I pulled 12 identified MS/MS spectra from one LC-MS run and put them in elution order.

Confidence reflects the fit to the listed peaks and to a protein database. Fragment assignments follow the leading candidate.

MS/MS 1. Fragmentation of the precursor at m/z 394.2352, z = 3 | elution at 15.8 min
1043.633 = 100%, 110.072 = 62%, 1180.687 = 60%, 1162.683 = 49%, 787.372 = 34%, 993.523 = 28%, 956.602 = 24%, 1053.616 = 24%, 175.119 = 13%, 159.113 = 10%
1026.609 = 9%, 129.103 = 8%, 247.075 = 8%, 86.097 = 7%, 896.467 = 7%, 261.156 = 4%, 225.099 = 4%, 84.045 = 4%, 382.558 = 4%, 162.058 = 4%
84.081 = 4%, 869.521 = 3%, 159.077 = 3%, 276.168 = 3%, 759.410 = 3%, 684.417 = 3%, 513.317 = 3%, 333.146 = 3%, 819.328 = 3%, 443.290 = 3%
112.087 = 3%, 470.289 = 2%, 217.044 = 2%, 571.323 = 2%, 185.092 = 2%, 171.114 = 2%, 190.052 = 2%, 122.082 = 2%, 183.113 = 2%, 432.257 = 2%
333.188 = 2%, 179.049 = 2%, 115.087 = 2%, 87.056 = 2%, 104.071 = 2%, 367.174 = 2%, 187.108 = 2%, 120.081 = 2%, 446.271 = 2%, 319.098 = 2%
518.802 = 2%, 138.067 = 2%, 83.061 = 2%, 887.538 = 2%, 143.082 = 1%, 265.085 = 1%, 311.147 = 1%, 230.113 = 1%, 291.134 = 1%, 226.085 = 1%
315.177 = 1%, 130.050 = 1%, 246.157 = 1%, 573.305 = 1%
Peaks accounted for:
m/z 84.045: imm(E-H2O)
m/z 84.081: imm(K-NH3)
m/z 86.097: imm(L/I)
m/z 110.072: imm(H)
m/z 112.087: imm(R-NH3)
m/z 115.087: AA-CO internal
m/z 143.082: AA internal
m/z 159.077: SA internal
m/z 175.119: y1
m/z 225.099: b2
m/z 230.113: SAA internal
m/z 367.174: b4
m/z 432.257: y3
m/z 443.290: y7++
m/z 470.289: y8-NH3++
m/z 513.317: y9-H2O++
m/z 684.417: y5-NH3
m/z 956.602: y8
m/z 1026.609: y9-NH3
m/z 1043.633: y9
m/z 1180.687: precursor
Interpretation: HSAAILRKER
Posterior probability: 99%
Modified residues: none | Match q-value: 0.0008 | Source protein: Transcription factor Sp2 (SP2, Q02086)

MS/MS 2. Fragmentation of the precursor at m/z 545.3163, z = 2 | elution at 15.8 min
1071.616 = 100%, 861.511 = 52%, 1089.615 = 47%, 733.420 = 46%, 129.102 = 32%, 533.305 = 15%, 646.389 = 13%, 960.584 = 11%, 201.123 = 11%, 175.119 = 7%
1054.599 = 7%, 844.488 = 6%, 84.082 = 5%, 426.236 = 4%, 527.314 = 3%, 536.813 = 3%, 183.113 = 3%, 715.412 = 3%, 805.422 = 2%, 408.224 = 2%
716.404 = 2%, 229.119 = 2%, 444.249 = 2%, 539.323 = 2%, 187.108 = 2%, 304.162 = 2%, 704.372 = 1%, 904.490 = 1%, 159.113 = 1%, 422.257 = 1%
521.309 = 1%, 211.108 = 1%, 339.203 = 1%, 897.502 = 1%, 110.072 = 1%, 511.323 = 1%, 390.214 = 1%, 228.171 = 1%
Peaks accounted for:
m/z 84.082: imm(K-NH3)
m/z 175.119: y1
m/z 201.123: a2
m/z 211.108: b2-H2O
m/z 228.171: VK internal
m/z 229.119: b2
m/z 304.162: y2
m/z 339.203: b3-H2O
m/z 422.257: y7-H2O++
m/z 426.236: b4-H2O
m/z 444.249: b4
m/z 533.305: y4
m/z 539.323: b5-H2O
m/z 646.389: y5
m/z 715.412: y6-H2O
m/z 733.420: y6
m/z 844.488: y7-NH3
m/z 861.511: y7
m/z 897.502: b8-H2O
m/z 960.584: y8
Interpretation: EVKSITKER
Posterior probability: 99%
Modified residues: none | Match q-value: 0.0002 | Source protein: Centromere-associated protein E (CENPE, Q02224)

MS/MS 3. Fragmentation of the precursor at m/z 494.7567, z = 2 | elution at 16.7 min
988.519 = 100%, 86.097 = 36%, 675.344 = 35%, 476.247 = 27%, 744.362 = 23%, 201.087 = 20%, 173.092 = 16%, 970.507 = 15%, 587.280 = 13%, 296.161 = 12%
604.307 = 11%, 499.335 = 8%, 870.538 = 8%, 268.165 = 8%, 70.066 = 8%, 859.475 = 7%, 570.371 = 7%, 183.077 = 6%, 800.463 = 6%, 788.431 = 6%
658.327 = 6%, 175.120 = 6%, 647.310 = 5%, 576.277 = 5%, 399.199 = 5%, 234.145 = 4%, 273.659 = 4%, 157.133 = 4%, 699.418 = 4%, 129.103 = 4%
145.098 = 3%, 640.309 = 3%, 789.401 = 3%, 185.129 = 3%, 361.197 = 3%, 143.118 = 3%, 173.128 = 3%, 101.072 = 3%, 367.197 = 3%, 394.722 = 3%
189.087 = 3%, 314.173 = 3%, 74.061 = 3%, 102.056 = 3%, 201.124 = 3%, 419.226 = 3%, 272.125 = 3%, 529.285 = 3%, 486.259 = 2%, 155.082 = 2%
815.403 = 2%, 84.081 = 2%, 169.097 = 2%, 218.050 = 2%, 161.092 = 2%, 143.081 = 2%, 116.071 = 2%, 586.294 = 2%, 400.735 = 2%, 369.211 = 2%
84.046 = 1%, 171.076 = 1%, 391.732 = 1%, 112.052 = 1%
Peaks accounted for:
m/z 84.046: imm(E-H2O)
m/z 84.081: imm(K-NH3)
m/z 86.097: imm(L/I)
m/z 101.072: imm(Q)
m/z 102.056: a1
m/z 129.103: y1-H2O
m/z 157.133: AI-CO internal
m/z 173.092: a2
m/z 183.077: b2-H2O
m/z 185.129: AI internal
m/z 201.087: b2
m/z 234.145: y2
m/z 296.161: b3-H2O
m/z 314.173: b3
m/z 367.197: b4-H2O
m/z 394.722: y8++
m/z 419.226: y4
m/z 476.247: y5
m/z 586.294: y6-H2O
m/z 587.280: y6-NH3
m/z 604.307: y6
m/z 675.344: y7
m/z 788.431: y8
Interpretation: EAIAQGGQSK
Posterior probability: 99%
Modified residues: none | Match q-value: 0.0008 | Source protein: Mediator of DNA damage checkpoint protein 1 (MDC1, Q14676)
Likely also present: STTEAPVKR (2+, m/z 494.78): y1 175.120, b2 189.087, y4 499.335, y5 570.371, y6 699.418, y7 800.463

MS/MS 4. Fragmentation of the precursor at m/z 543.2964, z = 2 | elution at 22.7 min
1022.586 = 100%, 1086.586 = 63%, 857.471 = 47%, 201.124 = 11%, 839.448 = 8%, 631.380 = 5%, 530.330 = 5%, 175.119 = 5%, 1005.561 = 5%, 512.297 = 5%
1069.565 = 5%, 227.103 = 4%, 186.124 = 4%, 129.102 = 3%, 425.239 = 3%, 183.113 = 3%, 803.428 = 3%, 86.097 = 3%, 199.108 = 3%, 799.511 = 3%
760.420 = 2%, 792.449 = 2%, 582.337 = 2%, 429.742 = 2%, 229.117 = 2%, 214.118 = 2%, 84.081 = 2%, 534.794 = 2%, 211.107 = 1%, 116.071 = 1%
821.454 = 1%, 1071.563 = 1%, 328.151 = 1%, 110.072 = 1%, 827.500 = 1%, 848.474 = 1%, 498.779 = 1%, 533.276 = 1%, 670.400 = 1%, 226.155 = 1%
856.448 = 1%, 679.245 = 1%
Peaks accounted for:
m/z 84.081: imm(K-NH3)
m/z 129.102: y1-H2O
m/z 201.124: a2
m/z 211.107: b2-H2O
m/z 229.117: b2
m/z 328.151: PET internal
m/z 530.330: y5
m/z 631.380: y6
m/z 760.420: y7
m/z 839.448: y8-H2O
m/z 857.471: y8
Interpretation: EVPETPKASK
Posterior probability: 90%
Modified residues: none | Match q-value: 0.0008 | Source protein: Melanoma-associated antigen D2 (MAGED2, Q9UNF1)

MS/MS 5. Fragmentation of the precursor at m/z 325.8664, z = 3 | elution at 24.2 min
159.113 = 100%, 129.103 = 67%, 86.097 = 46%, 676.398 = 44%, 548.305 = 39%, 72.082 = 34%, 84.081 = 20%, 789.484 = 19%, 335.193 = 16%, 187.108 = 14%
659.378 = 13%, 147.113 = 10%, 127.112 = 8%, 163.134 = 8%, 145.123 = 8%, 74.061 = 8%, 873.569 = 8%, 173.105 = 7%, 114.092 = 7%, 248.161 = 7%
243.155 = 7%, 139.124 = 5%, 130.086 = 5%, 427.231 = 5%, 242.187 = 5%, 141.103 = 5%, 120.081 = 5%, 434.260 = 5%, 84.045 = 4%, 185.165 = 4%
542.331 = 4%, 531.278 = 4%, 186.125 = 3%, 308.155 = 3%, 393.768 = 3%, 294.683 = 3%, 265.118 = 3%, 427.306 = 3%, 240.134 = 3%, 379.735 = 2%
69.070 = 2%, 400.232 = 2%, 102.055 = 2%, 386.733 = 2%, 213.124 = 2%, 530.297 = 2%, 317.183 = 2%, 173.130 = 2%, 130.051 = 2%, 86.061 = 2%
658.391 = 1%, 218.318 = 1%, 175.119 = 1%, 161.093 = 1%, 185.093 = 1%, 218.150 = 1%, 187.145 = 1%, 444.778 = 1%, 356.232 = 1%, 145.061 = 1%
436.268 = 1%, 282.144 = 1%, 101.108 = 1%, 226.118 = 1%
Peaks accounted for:
m/z 72.082: imm(V)
m/z 74.061: y1++
m/z 84.081: imm(K-NH3)
m/z 86.097: imm(L/I)
m/z 101.108: imm(K)
m/z 129.103: y1-H2O
m/z 130.086: y1-NH3
m/z 147.113: y1
m/z 159.113: a2
m/z 187.108: b2
m/z 242.187: IK internal
m/z 248.161: y2
m/z 317.183: y3-H2O
m/z 335.193: y3
m/z 356.232: IKN internal
m/z 386.733: y7-NH3++
m/z 434.260: y4
m/z 436.268: y8-NH3++
m/z 444.778: y8++
m/z 530.297: y5-H2O
m/z 531.278: y5-NH3
m/z 542.331: b5
m/z 548.305: y5
m/z 658.391: y6-H2O
m/z 659.378: y6-NH3
m/z 676.398: y6
m/z 789.484: y7
Interpretation: SVIKNVSTK
Posterior probability: 99%
Modified residues: none | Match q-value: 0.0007 | Source protein: E3 ubiquitin-protein ligase RBBP6 (RBBP6, Q7Z6E9)

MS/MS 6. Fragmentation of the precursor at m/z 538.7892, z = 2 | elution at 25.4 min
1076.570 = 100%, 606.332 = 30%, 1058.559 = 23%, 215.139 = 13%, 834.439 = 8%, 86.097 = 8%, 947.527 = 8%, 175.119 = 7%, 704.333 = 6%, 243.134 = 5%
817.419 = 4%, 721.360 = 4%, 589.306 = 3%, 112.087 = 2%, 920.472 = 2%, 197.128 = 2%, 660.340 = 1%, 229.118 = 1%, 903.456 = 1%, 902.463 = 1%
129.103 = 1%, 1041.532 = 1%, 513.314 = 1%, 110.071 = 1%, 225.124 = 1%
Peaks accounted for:
m/z 86.097: imm(L/I)
m/z 112.087: imm(R-NH3)
m/z 175.119: y1
m/z 215.139: a2
m/z 225.124: b2-H2O
m/z 229.118: ID internal
m/z 243.134: b2
m/z 589.306: y5-NH3
m/z 606.332: y5
m/z 704.333: y6-NH3
m/z 721.360: y6
m/z 817.419: y7-NH3
m/z 834.439: y7
m/z 902.463: b8
m/z 947.527: y8
m/z 1076.570: precursor
Interpretation: EIIDSSTRR
Posterior probability: 99%
Modified residues: none | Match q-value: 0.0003 | Source protein: Dual serine/threonine and tyrosine protein kinase (DSTYK, Q6XUX3)

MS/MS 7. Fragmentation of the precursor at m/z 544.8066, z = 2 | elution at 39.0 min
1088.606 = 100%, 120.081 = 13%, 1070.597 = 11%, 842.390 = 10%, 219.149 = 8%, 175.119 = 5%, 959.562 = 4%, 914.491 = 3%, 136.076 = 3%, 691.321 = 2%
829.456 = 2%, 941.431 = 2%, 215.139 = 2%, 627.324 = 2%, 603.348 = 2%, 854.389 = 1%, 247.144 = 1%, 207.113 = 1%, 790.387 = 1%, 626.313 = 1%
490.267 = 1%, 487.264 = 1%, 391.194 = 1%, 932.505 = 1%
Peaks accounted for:
m/z 175.119: y1
m/z 215.139: a2
m/z 391.194: y3
m/z 490.267: y4
m/z 603.348: y5
m/z 829.456: y7-NH3
m/z 914.491: b8
m/z 959.562: y8
m/z 1088.606: precursor
Interpretation: ELSRLVSER
Posterior probability: 90%
Modified residues: none | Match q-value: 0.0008 | Source protein: Vacuolar protein sorting-associated protein 45 (VPS45, Q9NRW7)

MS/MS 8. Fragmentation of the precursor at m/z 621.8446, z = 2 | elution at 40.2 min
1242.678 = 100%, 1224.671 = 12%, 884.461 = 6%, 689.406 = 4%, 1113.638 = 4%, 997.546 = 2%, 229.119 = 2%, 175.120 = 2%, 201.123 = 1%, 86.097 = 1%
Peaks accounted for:
m/z 86.097: imm(L/I)
m/z 175.120: y1
m/z 201.123: a2
m/z 229.119: b2
m/z 689.406: y6
m/z 884.461: y8-NH3
m/z 997.546: y9-NH3
m/z 1113.638: y10
m/z 1242.678: precursor
Interpretation: EVLPDRVATSR
Posterior probability: 90%
Modified residues: none | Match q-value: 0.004 | Source protein: Spindlin-1 (SPIN1, Q9Y657)

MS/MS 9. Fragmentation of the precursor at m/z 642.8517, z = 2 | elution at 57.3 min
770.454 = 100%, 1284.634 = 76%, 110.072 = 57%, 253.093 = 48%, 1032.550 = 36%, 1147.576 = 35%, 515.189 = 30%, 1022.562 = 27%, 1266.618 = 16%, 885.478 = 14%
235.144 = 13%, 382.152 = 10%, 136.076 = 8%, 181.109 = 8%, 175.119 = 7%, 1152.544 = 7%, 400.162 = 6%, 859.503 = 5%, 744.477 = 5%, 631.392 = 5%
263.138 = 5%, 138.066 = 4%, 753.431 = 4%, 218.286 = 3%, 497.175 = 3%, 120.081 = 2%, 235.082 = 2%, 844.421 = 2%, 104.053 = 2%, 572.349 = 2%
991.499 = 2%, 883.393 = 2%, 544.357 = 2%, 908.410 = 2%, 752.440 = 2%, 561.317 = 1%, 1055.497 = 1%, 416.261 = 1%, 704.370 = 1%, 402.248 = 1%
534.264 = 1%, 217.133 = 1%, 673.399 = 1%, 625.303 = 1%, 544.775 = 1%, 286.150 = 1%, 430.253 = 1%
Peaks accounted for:
m/z 136.076: imm(Y)
m/z 175.119: y1
m/z 235.144: a2
m/z 263.138: b2
m/z 416.261: y4
m/z 430.253: y8++
m/z 544.357: y5
m/z 561.317: y10++
m/z 631.392: y6
m/z 744.477: y7
m/z 859.503: y8
m/z 1022.562: y9
Interpretation: YVYDLSKGLAR
Posterior probability: 90%
Modified residues: none | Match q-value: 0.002 | Source protein: Desumoylating isopeptidase 1 (DESI1, Q6ICB0)

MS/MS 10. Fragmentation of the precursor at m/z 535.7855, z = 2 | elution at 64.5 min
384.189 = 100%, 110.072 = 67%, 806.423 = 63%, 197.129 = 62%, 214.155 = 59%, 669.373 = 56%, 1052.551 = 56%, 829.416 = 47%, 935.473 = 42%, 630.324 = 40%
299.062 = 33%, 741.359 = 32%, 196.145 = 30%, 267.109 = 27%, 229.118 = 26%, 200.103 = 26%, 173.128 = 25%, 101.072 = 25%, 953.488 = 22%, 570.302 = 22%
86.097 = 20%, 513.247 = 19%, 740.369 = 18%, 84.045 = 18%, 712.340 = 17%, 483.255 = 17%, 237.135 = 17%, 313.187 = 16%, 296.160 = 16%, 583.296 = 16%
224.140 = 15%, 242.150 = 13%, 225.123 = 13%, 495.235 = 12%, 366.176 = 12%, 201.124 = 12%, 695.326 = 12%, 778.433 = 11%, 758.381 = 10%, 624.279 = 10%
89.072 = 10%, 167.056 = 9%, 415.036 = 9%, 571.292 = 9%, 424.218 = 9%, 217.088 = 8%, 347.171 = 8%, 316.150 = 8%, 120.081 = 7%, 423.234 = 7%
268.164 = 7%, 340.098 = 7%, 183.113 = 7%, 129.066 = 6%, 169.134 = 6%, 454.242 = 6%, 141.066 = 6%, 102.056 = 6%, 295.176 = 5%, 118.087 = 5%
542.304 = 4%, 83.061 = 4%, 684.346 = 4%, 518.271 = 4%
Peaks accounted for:
m/z 84.045: imm(E-H2O)
m/z 86.097: imm(L/I)
m/z 101.072: a1
m/z 102.056: imm(E)
m/z 110.072: imm(H)
m/z 118.087: y1
m/z 120.081: imm(F)
m/z 200.103: AQ internal
m/z 214.155: a2
m/z 224.140: b2-H2O
m/z 225.123: b2-NH3
m/z 229.118: y2-H2O
m/z 237.135: VH internal
m/z 242.150: b2
m/z 267.109: HE internal
m/z 295.176: b3-H2O
m/z 296.160: b3-NH3
m/z 313.187: b3
m/z 347.171: AQF internal
m/z 366.176: y3-H2O
m/z 384.189: y3
m/z 423.234: b4-H2O
m/z 424.218: b4-NH3
m/z 483.255: y4
m/z 513.247: FVHE internal
m/z 570.302: b5-H2O
m/z 571.292: b5-NH3
m/z 630.324: y5
m/z 669.373: b6-H2O
m/z 740.369: y6-H2O
m/z 741.359: y6-NH3
m/z 758.381: y6
m/z 806.423: b7-H2O
m/z 829.416: y7
m/z 935.473: b8-H2O
m/z 953.488: b8
Interpretation: QLAQFVHEV
Posterior probability: 99%
Modified residues: none | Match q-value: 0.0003

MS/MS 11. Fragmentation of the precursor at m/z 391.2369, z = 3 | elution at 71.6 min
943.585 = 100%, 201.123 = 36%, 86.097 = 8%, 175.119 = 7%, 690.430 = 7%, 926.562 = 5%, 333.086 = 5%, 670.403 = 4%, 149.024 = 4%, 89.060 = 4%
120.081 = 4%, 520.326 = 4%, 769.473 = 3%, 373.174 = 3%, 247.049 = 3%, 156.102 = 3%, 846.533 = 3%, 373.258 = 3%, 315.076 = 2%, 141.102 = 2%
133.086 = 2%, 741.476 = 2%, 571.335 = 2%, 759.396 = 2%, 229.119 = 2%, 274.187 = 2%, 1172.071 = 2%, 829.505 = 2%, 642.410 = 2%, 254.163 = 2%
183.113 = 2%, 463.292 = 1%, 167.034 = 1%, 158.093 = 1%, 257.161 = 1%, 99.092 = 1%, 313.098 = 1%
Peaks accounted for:
m/z 86.097: imm(L/I)
m/z 120.081: imm(F)
m/z 158.093: y1-NH3
m/z 175.119: y1
m/z 201.123: a2
m/z 229.119: b2
m/z 254.163: PR internal
m/z 257.161: y2-NH3
m/z 274.187: y2
m/z 373.258: y3
m/z 520.326: y4
m/z 571.335: PRGIF internal
m/z 670.403: PRGIFV internal
m/z 690.430: y6
m/z 829.505: y7-NH3
m/z 846.533: y7
m/z 926.562: y8-NH3
m/z 943.585: y8
Interpretation: DIPRGIFVVR
Posterior probability: 99%
Modified residues: none | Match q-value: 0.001 | Source protein: U6 snRNA-associated Sm-like protein LSm1 (LSM1, O15116)

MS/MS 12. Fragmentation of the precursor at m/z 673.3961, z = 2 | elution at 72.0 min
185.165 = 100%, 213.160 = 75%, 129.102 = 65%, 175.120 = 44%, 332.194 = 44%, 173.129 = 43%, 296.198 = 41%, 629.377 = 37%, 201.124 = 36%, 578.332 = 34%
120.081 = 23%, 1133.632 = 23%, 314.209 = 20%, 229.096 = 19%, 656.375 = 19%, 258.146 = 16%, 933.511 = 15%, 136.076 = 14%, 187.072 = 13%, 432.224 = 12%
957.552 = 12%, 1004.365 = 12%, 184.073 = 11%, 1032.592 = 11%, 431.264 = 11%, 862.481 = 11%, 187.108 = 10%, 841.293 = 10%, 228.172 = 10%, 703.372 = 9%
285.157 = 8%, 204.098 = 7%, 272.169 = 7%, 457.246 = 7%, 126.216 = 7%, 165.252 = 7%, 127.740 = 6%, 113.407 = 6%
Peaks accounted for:
m/z 120.081: imm(F)
m/z 173.129: VT-CO internal
m/z 185.165: a2
m/z 187.072: y2-NH3
m/z 201.124: VT internal
m/z 204.098: y2
m/z 213.160: b2
m/z 228.172: VK internal
m/z 285.157: VAN internal
m/z 296.198: b3-H2O
m/z 314.209: b3
m/z 332.194: y3
m/z 431.264: y4
m/z 432.224: NAVF internal
m/z 578.332: y5
m/z 862.481: y8
m/z 933.511: y9
m/z 1032.592: y10
m/z 1133.632: y11
Interpretation: IVTVANAVFVKNA
Posterior probability: 99%
Modified residues: none | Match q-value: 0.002 | Source protein: Glia-derived nexin (SERPINE2, P07093)

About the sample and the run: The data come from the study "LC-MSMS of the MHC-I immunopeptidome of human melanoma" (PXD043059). Origin (species): Homo sapiens. Conditions of this sample: extract: MHC class I immunoprecipitated peptides. Take into account that no protease digestion was applied to these peptides. Source instrument: orbitrap.